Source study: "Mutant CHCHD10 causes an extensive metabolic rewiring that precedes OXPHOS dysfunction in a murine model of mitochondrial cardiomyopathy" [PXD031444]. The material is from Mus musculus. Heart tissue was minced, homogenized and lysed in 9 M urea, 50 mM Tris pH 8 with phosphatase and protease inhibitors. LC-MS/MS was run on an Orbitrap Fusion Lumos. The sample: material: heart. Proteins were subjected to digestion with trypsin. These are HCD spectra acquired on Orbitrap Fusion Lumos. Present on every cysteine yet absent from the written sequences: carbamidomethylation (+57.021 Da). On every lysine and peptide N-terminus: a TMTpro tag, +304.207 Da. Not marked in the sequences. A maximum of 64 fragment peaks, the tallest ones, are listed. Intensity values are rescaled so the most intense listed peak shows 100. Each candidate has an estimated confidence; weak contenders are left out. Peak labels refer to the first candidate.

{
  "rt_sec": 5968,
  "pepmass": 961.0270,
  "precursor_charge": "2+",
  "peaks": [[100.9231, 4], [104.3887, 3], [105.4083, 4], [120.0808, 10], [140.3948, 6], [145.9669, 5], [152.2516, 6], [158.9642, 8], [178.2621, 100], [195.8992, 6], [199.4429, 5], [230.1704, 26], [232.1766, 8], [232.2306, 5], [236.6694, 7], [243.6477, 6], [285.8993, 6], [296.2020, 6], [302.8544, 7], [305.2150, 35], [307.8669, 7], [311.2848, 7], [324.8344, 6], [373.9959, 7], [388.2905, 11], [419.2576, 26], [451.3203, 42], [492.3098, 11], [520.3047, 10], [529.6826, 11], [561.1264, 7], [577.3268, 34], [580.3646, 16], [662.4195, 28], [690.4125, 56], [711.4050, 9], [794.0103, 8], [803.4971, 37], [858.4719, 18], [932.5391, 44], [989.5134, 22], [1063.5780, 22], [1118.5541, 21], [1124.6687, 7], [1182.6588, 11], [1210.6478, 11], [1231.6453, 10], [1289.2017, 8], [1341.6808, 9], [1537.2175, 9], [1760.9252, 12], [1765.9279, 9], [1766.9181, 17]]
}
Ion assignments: 120.08 (imm. F) | 305.22 (cleaved tag) | 419.26 (b(1)) | 451.32 (y(1)) | 492.31 (a(2)) | 520.30 (b(2)) | 577.33 (b(3)) | 580.36 (y(2)) | 662.42 (a(4)) | 690.41 (b(4)) | 711.41 (y(3)) | 803.50 (b(5)) | 858.47 (y(4)) | 932.54 (b(6)) | 989.51 (y(5)) | 1063.58 (b(7)) | 1118.55 (y(6)) | 1182.66 (a(8)) | 1210.65 (b(8)) | 1231.65 (y(7)) | 1341.68 (b(9))
Peptide: NTGIIEMFMEK
ID confidence: very strong
Not ruled out: none in contention
Mods: only the fixed ones
Molecular formula: C73[13C]14H143N15[15N]4O24S2
Theoretical neutral mass: 1920.0346 Da
Intensity explained: 58%
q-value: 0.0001
Measured neutral mass: 1920.039 Da
Residues the ladder does not order: none